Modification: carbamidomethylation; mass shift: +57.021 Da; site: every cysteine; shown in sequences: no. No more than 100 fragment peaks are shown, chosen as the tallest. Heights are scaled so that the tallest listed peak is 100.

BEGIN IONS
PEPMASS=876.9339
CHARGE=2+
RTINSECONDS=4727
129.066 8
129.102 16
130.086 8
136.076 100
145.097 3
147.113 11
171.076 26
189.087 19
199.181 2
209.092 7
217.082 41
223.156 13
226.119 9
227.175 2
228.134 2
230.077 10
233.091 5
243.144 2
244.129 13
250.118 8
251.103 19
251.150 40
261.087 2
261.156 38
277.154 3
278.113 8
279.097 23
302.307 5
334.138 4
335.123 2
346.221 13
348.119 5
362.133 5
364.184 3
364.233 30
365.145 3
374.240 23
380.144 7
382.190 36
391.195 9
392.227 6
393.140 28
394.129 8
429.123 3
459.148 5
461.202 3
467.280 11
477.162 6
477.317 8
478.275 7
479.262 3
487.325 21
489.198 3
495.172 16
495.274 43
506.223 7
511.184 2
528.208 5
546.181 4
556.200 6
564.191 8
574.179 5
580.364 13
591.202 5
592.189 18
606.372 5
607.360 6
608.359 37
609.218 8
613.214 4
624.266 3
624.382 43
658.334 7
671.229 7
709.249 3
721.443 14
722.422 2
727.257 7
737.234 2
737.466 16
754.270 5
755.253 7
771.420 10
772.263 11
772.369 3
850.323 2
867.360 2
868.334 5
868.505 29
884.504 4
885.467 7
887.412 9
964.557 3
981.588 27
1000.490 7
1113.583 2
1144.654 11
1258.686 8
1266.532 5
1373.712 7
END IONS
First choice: TDYDNYIMIHLINK (99%)
Modifications: none | Molecular formula: C79H121N19O24S | Mass error: -1.1 ppm | Intensity explained: 71% | Bond coverage: 12 of 13
Ion assignments: y1-H2O = 129.102, y1-NH3 = 130.086, immonium Y = 136.076, y1 = 147.113, a2 = 189.087, internal-LI-CO = 199.181, b2 = 217.082, internal-IH-CO = 223.156, internal-LI = 227.175, internal-IN = 228.134, internal-DN = 230.077, y2-H2O = 243.144, y2-NH3 = 244.129, internal-NY-CO = 250.118, internal-DY-CO = 251.103, internal-IH = 251.150, y2 = 261.156, internal-YI = 277.154, internal-NY = 278.113, internal-DY = 279.097, b3-H2O = 362.133, internal-IHL = 364.233, y3 = 374.240, b3 = 380.144, internal-MIH = 382.190, internal-NYI = 391.195, internal-YDN = 393.140, b4-H2O = 477.162, internal-IHLI = 477.317, internal-HLIN = 478.275, y4 = 487.325, b4 = 495.172, internal-IMIH = 495.274, internal-DNYI = 506.223, internal-YDNY = 556.200, b5-H2O = 591.202, b5-NH3 = 592.189, y5-NH3 = 607.360, b5 = 609.218, y5 = 624.382, y6 = 737.466, b6-H2O = 754.270, b6-NH3 = 755.253, b7-NH3 = 868.334, y7 = 868.505, y8-NH3 = 964.557, y8 = 981.588, y9 = 1144.654, y10 = 1258.686, y11 = 1373.712

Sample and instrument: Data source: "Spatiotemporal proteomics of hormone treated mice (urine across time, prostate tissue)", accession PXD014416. The analysed material came from Mus musculus. Sample conditions: material: urine; treatment: untreated (before hormone pellet); time: 0 weeks. Proteolysis: trypsin. These are HCD spectra acquired on Q Exactive.